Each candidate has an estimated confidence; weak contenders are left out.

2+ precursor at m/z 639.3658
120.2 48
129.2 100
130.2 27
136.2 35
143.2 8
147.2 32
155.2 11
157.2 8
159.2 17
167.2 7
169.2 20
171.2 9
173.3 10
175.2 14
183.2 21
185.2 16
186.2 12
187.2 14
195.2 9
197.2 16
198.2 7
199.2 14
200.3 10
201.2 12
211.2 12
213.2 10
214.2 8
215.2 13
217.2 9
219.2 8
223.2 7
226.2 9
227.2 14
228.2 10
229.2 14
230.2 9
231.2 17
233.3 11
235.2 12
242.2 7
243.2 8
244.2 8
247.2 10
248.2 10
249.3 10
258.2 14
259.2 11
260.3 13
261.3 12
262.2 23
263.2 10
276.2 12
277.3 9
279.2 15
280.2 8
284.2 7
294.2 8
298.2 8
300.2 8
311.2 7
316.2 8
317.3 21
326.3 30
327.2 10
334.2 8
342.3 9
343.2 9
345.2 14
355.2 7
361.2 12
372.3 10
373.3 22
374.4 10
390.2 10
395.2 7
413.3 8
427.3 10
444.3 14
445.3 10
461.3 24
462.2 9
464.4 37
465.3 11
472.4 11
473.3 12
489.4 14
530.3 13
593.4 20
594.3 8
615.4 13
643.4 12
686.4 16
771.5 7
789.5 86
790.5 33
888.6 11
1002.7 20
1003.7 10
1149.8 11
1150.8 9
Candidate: KFNVPVEFGLK
Confidence in the match: confident, 99%
Molecular formula: C62H96N14O15
Calculated mass: 1276.7180 Da
Precursor mass error: -0.7 ppm
Protein match: Apolipophorins (LOC408961, A0A7M7SQ18)
Position in protein: 2093-2103
Assignments: 147.2 = y1 +K, 260.3 = y2 +L, 317.3 = y3 +G, 464.4 = y4 +F, 593.4 = y5 +E, 789.5 = y7 +PV, 395.2 = y7²⁺, 888.6 = y8 +V, 1002.7 = y9 +N, 1149.8 = y10 +F, 276.2 = b2 +KF, 390.2 = b3 +N, 489.4 = b4 +V, 129.2 = y1-H2O, 242.2 = y2-H2O, 243.2 = y2-NH3, 300.2 = y3-NH3, 771.5 = y7-H2O, 258.2 = b2-H2O, 372.3 = b3-H2O, 373.3 = b3-NH3, 472.4 = b4-NH3, 248.2 = a2, 461.3 = a4, 120.2 = F immonium, 465.3 = y4 M+1, 594.3 = y5 M+1, 790.5 = y7 M+1, 1003.7 = y9 M+1, 1150.8 = y10 M+1

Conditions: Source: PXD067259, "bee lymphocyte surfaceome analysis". Organism(s): Apis mellifera. Sample conditions: material: hemocytes; extract: cell-surface tryptic shaving peptides. Cleavage enzyme: trypsin. Fragment spectra were generated by HCD and measured on Orbitrap Exploris 240. Fragments were measured at unit resolution, so match them within 0.5 m/z.